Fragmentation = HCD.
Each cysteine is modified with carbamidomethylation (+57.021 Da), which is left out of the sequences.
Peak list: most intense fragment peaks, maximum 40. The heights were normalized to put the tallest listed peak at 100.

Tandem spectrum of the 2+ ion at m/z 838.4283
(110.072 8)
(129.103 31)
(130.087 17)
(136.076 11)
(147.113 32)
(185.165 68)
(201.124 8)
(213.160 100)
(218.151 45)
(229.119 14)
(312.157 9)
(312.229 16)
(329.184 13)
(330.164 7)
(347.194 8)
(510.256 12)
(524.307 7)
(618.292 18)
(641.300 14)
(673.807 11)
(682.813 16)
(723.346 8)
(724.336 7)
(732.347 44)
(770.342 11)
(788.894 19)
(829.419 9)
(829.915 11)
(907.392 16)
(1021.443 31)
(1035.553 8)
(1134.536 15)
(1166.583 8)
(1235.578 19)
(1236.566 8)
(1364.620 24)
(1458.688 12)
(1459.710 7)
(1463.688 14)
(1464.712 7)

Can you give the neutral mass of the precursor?
Taking the proton mass 1.00728 off the m/z and then multiplying by 2 gives 1674.842 Da.

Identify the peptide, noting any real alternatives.
VLVETLNHEMYEAK
Certainty: firm

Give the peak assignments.
110.072 is Imm-H; 129.103 is y1-H2O; 130.087 is y1-NH3; 136.076 is Imm-Y; 147.113 is y1; 185.165 is a2; 201.124 is y2-NH3; 213.160 is b2; 218.151 is y2; 229.119 is internal-VE; 312.229 is b3; 329.184 is y3-H2O; 330.164 is y3-NH3; 347.194 is y3; 510.256 is y4; 524.307 is b5-H2O; 618.292 is y10++; 641.300 is y5; 673.807 is y11-H2O++; 682.813 is y11++; 723.346 is y12-H2O++; 732.347 is y12++; 770.342 is y6; 788.894 is y13++; 829.419 is precursor-H2O++; 829.915 is precursor-NH3++; 907.392 is y7; 1021.443 is y8; 1035.553 is b9; 1134.536 is y9; 1166.583 is b10; 1235.578 is y10; 1364.620 is y11; 1458.688 is b12; 1463.688 is y12

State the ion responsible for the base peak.
Ion b2 is the peak at m/z 213.160: the first 2 residues (VL), charge 1+.

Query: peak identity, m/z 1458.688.
The peak at m/z 1458.688 comes from b12, that is, the first 12 residues (VLVETLNHEMYE), charge 1+.

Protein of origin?
Amine oxidase [flavin-containing] B (MAOB, P27338), residues 245 to 258.